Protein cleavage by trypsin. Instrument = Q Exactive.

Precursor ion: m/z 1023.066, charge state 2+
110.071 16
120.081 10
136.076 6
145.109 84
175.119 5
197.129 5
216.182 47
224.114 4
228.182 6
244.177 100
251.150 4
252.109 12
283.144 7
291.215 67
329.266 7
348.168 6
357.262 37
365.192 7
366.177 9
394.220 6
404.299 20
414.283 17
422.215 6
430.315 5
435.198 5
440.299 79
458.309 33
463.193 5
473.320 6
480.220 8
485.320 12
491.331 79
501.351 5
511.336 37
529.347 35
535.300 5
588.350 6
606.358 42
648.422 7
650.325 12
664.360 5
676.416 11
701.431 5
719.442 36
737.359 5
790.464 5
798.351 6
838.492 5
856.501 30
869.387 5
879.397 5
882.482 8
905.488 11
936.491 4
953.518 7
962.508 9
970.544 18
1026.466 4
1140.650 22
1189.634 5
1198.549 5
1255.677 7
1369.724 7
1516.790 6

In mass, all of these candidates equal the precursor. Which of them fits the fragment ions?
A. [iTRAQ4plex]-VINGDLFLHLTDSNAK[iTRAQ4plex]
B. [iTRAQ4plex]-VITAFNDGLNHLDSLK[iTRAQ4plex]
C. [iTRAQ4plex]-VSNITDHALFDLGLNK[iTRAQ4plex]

It's B: [iTRAQ4plex]-VITAFNDGLNHLDSLK[iTRAQ4plex].

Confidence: firm, 99%
Interpreted peaks: 291.215 (y(1)); 404.299 (y(2)); 491.331 (y(3)); 606.358 (y(4)); 719.442 (y(5)); 856.501 (y(6)); 970.544 (y(7)); 1140.650 (y(9)); 1255.677 (y(10)); 1369.724 (y(11)); 1516.790 (y(12)); 244.177 (b(1)); 357.262 (b(2)); 458.309 (b(3)); 529.347 (b(4)); 676.416 (b(5)); 790.464 (b(6)); 905.488 (b(7)); 962.508 (b(8)); 1189.634 (b(10)); 473.320 (y(3)-H2O); 588.350 (y(4)-H2O); 701.431 (y(5)-H2O); 838.492 (y(6)-H2O); 953.518 (y(7)-NH3); 440.299 (b(3)-H2O); 511.336 (b(4)-H2O); 216.182 (a(1)); 329.266 (a(2)); 430.315 (a(3)); 501.351 (a(4)); 648.422 (a(5)); 224.114 (int(NH-CO)); 251.150 (int(HL)); 252.109 (int(NH)); 365.192 (int(LNH)); 366.177 (int(HLD)); 422.215 (int(GLNH)); 480.220 (int(NHLD)); 110.071 (H immonium); 120.081 (F immonium); 145.109 (intact tag)